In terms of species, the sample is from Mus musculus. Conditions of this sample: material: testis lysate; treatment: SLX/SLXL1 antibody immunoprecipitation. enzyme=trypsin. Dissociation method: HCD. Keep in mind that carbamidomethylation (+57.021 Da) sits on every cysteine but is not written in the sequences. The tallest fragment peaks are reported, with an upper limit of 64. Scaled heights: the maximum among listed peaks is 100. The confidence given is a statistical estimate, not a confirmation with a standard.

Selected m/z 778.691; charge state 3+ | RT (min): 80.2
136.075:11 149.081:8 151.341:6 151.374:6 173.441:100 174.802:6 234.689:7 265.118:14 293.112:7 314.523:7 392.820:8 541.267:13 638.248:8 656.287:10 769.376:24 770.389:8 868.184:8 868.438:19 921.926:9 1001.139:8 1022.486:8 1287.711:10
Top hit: YEEAERDCTQAIVLDGSYSK (good, 90%)
Modifications: only the fixed ones
Share of listed intensity explained: 32%
Bond coverage: 5 of 19
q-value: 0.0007
Observed mass: 2333.051 Da
Residues the ladder does not order: Y1-E2, E3-I12, G16-K20
Peak annotations: 541.267: y5 | 656.287: y6 | 769.376: y7 | 868.438: y8 | 293.112: b2 | 265.118: a2 | 136.075: imm(Y)